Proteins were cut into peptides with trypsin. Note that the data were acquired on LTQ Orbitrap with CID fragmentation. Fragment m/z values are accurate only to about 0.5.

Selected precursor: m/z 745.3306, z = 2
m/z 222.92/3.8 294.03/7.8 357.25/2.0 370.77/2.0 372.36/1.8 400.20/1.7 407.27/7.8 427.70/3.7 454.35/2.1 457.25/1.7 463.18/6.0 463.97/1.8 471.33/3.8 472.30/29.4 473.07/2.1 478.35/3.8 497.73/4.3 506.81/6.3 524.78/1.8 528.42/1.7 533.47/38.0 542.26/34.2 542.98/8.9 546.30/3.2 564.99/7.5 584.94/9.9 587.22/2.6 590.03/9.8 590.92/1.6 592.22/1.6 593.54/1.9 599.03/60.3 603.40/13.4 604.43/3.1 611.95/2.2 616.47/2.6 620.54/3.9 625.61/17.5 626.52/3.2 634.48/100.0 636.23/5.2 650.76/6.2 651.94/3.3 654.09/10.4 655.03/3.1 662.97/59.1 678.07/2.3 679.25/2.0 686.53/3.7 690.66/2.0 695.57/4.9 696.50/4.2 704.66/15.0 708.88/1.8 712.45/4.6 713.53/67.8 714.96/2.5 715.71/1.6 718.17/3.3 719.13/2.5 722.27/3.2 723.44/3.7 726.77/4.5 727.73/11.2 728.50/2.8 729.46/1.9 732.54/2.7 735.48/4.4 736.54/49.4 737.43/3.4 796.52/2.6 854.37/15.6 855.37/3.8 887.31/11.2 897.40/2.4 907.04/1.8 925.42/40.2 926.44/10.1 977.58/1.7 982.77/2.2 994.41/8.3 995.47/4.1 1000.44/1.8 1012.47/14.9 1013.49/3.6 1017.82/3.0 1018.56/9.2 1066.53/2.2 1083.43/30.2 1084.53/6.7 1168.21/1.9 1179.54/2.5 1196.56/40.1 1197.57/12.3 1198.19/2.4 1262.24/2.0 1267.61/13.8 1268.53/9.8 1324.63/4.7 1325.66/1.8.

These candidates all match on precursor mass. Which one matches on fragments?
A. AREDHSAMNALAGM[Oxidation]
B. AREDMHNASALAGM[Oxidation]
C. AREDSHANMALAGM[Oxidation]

Answer: B
Matched b and y ions: 21 for A, 26 for B and 20 for C.

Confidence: 99%
What each peak is: 294.03 [y(3)+], 407.27 [y(4)+], 478.35 [y(5)+], 636.23 [y(7)+], 887.31 [y(9)+], 1018.56 [y(10)+], 357.25 [b(3)+], 472.30 [b(4)+], 603.40 [b(5)+], 854.37 [b(7)+], 925.42 [b(8)+], 1012.47 [b(9)+], 1083.43 [b(10)+], 542.26 [b(10)++], 1196.56 [b(11)+], 599.03 [b(11)++], 1267.61 [b(12)+], 634.48 [b(12)++], 1324.63 [b(13)+], 662.97 [b(13)++], 1000.44 [y(10)-H2O+], 722.27 [b(6)-H2O+], 723.44 [b(6)-NH3+], 994.41 [b(9)-H2O+], 1066.53 [b(10)-NH3+], 1179.54 [b(11)-NH3+], 897.40 [a(8)+], 736.54 [precursor-H2O++], 604.43 [b(5)+ 13C], 855.37 [b(7)+ 13C], 926.44 [b(8)+ 13C], 1013.49 [b(9)+ 13C], 1084.53 [b(10)+ 13C], 1197.57 [b(11)+ 13C], 1268.53 [b(12)+ 13C], 1325.66 [b(13)+ 13C]